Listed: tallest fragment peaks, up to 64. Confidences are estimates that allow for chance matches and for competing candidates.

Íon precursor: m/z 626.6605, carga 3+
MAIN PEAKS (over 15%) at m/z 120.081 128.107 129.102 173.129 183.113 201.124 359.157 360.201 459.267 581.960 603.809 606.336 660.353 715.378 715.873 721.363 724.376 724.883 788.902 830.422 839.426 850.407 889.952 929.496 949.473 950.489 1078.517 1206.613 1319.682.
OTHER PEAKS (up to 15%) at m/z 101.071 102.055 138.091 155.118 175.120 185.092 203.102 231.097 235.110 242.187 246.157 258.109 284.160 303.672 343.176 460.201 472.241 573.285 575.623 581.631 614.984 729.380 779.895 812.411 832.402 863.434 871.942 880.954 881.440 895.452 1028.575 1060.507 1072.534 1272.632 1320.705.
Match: VTTEQLKEVEDFVNAR (confidence 0.99)
Modified residues: none | Precursor mass error: +3.5 ppm | Matched intensity: 84% | Cleavages seen: 15 of 15 | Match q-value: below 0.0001 | Source protein: Alanine--tRNA ligase (alaS, F0RBR1) | Protein positions: 603-618 | Organism: Cellulophaga lytica
Ions assigned: 101.071 -> Q immonium | 102.055 -> E immonium | 120.081 -> F immonium | 173.129 -> a2+ | 175.120 -> y1+ | 183.113 -> b2-H2O+ | 185.092 -> internal-TT-H2O | 201.124 -> b2+ | 203.102 -> internal-TT | 231.097 -> internal-TE | 242.187 -> internal-LK | 246.157 -> y2+ | 258.109 -> internal-EQ | 284.160 -> b3-H2O+ | 303.672 -> y5++ | 343.176 -> y3-NH3+ | 359.157 -> internal-TEQ | 360.201 -> y3+ | 459.267 -> y4+ | 460.201 -> internal-TTEQ | 472.241 -> internal-TEQL | 603.809 -> y10++ | 606.336 -> y5+ | 660.353 -> y11++ | 715.378 -> y12-H2O++ | 715.873 -> y12-NH3++ | 721.363 -> y6+ | 724.376 -> y12++ | 724.883 -> y12++ isotope | 779.895 -> y13-H2O++ | 788.902 -> y13++ | 830.422 -> y14-H2O++ | 832.402 -> y7-H2O+ | 839.426 -> y14++ | 850.407 -> y7+ | 881.440 -> y15-NH3++ | 889.952 -> y15++ | 929.496 -> b8+ | 949.473 -> y8+ | 1060.507 -> y9-H2O+ | 1078.517 -> y9+ | 1206.613 -> y10+ | 1272.632 -> b11+

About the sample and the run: The study covers Cellulophaga lytica and Pseudosulfitobacter pseudonitzschiae. Sample conditions: material: cells from agar colonies; medium: RMAR agar (1.2% agar). Protein cleavage by trypsin. Instrument: Orbitrap Exploris 480 (fragmentation by HCD).